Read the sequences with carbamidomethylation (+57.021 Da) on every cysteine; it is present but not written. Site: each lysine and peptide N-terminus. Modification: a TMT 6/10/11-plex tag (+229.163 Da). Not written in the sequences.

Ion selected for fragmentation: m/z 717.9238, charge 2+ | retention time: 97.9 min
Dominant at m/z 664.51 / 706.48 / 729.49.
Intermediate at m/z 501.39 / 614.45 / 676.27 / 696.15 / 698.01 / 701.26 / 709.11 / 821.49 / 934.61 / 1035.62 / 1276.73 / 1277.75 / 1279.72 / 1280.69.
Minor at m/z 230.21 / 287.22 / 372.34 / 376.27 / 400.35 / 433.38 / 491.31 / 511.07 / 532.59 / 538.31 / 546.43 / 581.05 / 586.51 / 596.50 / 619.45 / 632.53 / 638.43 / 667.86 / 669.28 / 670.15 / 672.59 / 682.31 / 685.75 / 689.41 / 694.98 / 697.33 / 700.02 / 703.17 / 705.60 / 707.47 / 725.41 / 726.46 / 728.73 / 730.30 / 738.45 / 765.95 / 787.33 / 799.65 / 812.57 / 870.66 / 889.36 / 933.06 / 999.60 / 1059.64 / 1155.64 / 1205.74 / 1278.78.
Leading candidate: GLTLN(deam)CLGK
P(correct): 99%
Mods: deamidation on N5 | Chemical formula: C57[13C]8H113N13[15N]2O18S | Theoretical neutral mass: 1433.8318 Da | Mass error: +0.9 ppm | Share of listed intensity explained: 51% | Bond coverage: 8 of 8 | Neutral mass: 1433.833 Da
Peak annotations: 287.22 -> b1; 372.34 -> a2; 376.27 -> y1; 400.35 -> b2; 433.38 -> y2; 501.39 -> b3; 546.43 -> y3; 586.51 -> a4; 596.50 -> b4-H2O; 614.45 -> b4; 689.41 -> y4-NH3; 706.48 -> y4; 707.47 -> y4 13C; 709.11 -> precursor-H2O++; 729.49 -> b5; 730.30 -> b5 13C; 821.49 -> y5; 934.61 -> y6; 1035.62 -> y7; 1059.64 -> b8

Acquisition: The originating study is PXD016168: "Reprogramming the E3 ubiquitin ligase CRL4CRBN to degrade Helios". The sample material stems from Homo sapiens. Experimental condition: run type: fraction series; strain: Jurkat; material: cells; health: T-cell acute lymphoblastic leukemia cell line; time: 4 hours; tmt channels: vehicle (DMSO) x3, ALV1 1 µM, ALV2 1 µM; fraction: 11. The protease used was trypsin. Fragmentation by CID; spectra measured on Orbitrap Fusion Lumos. MS2 resolution: low (0.5 m/z tolerance).